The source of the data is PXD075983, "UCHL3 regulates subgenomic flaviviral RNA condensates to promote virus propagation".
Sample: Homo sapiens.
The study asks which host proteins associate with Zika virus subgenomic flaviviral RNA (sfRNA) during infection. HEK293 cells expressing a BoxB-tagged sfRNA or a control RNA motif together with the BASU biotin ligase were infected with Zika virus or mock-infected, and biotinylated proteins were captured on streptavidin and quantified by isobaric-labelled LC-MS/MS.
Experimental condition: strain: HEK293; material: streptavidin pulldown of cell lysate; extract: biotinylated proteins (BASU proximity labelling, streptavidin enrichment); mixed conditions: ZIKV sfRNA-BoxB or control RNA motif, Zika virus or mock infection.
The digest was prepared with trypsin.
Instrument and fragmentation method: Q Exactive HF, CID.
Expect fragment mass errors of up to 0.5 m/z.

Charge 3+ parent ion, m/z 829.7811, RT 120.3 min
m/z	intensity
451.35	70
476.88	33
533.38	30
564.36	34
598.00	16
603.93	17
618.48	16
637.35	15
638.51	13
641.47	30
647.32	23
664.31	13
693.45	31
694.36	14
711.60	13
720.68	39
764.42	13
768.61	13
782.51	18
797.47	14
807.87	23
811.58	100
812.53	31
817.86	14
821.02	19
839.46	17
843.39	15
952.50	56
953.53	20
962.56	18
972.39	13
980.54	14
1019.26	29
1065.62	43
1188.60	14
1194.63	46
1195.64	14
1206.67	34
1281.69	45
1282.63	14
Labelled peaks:
- 451.35: y1
- 564.36: y2
- 693.45: y3
- 980.54: y6
- 1206.67: y8
- 603.93: y8 2+
- 647.32: y9 2+
- 768.61: y11 2+
- 782.51: b4
- 839.46: b5
- 952.50: b6
- 476.88: b6 2+
- 1065.62: b7
- 533.38: b7 2+
- 1194.63: b8
- 598.00: b8 2+
- 1281.69: b9
- 641.47: b9 2+
- 1019.26: b16 2+
- 1188.60: y8-H2O
- 764.42: b4-H2O
- 962.56: b15 2+ or y6-H2O
- 694.36: y3 isotope
- 953.53: b6 isotope
- 1195.64: b8 isotope
- 1282.63: b9 isotope
Peptide call: (tmtpro)-AC(cam)FVGLIESPEGTEELK(tmtpro) (very high)
Mods: a TMTpro tag on the N-terminus, carbamidomethylation on C2 and a TMTpro tag on K17
Precursor error: -0.4 ppm
Explained intensity: 68%
Bonds covered: 10 of 16
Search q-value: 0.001
Protein: Mediator of RNA polymerase II transcription subunit 24 (MED24, O75448)
Precursor neutral mass: 2486.321 Da
Order taken from the database: A1-V4, P10-E11, G12-E14